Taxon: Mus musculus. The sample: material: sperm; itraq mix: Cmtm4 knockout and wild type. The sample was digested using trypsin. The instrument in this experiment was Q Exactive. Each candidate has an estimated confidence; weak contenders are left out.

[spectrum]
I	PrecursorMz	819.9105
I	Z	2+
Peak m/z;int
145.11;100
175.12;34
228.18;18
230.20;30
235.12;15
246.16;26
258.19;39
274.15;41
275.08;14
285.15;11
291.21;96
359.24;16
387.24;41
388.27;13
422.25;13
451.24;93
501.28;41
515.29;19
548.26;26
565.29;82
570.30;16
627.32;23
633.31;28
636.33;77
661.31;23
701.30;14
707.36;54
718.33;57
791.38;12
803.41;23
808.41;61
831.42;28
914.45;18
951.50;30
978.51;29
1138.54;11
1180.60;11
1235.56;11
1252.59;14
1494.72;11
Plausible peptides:
1. [+144.1021]-LENC[+57.0215]GITAANC[+57.0215]K[+144.1021]	confident, 99%
Modified residues: an iTRAQ 4-plex tag on the N-terminus, carbamidomethylation on C4, carbamidomethylation on C11 and an iTRAQ 4-plex tag on K12
Formula: C61[13C]6H115N19[15N]2O22S2
Calculated monoisotopic mass: 1637.8109 Da
Precursor error: -2.7 ppm
Protein's organism: Mus musculus
Peak labels: 291.21: y_1+, 451.24: y_2+, 565.29: y_3+, 636.33: y_4+, 707.36: y_5+, 808.41: y_6+, 978.51: y_8+, 1138.54: y_9+, 1252.59: y_10+, 258.19: b_1+, 387.24: b_2+, 501.28: b_3+, 661.31: b_4+, 718.33: b_5+, 831.42: b_6+, 548.26: y_3-NH3+, 791.38: y_6-NH3+, 1235.56: y_10-NH3+, 701.30: b_5-NH3+, 914.45: b_7-H2O+, 230.20: a_1+, 359.24: a_2+, 633.31: a_4+, 275.08: internal NC[+57.0215], 145.11: whole tag